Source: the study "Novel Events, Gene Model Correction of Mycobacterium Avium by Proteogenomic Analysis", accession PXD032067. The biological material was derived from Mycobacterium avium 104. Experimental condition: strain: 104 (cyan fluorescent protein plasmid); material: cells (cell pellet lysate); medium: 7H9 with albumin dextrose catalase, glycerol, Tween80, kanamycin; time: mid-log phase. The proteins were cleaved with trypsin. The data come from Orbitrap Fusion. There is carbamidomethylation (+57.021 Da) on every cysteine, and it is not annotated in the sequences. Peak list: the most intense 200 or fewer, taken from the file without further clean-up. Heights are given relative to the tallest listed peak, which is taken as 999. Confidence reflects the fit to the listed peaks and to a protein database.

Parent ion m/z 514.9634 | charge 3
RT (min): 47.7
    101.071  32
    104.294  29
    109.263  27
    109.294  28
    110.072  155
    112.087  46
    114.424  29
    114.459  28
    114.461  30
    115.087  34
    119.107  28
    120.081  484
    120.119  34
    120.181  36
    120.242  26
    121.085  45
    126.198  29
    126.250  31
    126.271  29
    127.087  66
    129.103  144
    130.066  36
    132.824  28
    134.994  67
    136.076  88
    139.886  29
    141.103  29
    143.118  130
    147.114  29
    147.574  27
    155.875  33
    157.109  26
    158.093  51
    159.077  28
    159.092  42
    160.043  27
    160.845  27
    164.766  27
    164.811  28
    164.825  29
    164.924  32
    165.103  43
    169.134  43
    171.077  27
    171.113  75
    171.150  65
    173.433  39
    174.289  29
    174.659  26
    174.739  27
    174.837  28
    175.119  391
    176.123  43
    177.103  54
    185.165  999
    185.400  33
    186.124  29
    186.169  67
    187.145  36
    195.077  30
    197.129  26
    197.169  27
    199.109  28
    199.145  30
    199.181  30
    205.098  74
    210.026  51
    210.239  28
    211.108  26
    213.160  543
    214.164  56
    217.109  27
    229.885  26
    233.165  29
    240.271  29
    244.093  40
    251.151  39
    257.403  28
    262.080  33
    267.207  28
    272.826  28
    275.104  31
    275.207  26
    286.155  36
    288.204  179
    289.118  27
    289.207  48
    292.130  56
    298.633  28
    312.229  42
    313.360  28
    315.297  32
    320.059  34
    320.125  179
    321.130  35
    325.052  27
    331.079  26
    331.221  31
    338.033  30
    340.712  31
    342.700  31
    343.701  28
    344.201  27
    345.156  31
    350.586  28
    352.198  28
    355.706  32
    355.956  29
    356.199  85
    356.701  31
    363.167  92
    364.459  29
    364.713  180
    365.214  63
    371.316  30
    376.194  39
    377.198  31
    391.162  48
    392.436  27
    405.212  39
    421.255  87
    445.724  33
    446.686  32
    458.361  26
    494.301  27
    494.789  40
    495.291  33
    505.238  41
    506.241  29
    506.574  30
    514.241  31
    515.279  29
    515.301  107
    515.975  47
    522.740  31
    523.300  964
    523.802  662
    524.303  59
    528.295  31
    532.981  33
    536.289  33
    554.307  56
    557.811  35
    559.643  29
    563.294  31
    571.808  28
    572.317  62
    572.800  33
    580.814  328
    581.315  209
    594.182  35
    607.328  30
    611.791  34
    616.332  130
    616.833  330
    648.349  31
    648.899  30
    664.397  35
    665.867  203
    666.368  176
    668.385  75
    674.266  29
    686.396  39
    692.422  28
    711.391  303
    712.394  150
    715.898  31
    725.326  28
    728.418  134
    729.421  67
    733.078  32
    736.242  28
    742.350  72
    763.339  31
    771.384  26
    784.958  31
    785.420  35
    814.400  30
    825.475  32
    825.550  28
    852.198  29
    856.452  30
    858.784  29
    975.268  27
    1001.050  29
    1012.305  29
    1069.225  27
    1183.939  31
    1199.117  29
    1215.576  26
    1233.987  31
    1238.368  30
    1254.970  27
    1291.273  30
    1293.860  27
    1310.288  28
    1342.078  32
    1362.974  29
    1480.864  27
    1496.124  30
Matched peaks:
mz,ion
175.119,y1 +R
331.221,y2 +R
728.418,y6
364.713,y6²⁺
421.255,y7²⁺ +L
494.789,y8²⁺ +F
523.300,y9²⁺ +G
580.814,y10²⁺ +N(+0.98)
616.332,y11²⁺ +A
665.867,y12²⁺ +V
213.160,b2 +LV
312.229,b3 +V
157.109,y1-H2O
158.093,y1-NH3
711.391,y6-NH3
355.706,y6-H2O²⁺
356.199,y6-NH3²⁺
571.808,y10-H2O²⁺
607.328,y11-H2O²⁺
185.165,a2
143.118,int VA-CO
171.113,int VA
171.150,int VV-CO
177.103,int GF-CO
199.109,int PT
199.145,int VV
205.098,int GF
244.093,int AN(+0.98)G
320.125,int N(+0.98)GF
391.162,int AN(+0.98)GF
554.307,int PTAQR
101.071,imm Q
112.087,imm R-NH3
120.081,imm F
176.123,y1 iso1
186.169,a2 iso1
214.164,b2 iso1
321.130,int N(+0.98)GF iso1
356.701,y6-NH3²⁺ iso1
365.214,y6²⁺ iso1
495.291,y8²⁺ iso1
523.802,y9²⁺ iso1
524.303,y9²⁺ iso2
581.315,y10²⁺ iso1
666.368,y12²⁺ iso1
712.394,y6-NH3 iso1
729.421,y6 iso1
Candidates, best first:
1. LVVAN(+0.98)GFLPTAQRR [99%]
Molecular formula: C69H115N21O19
Share of listed intensity explained: 57%
Observed mass: 1541.868 Da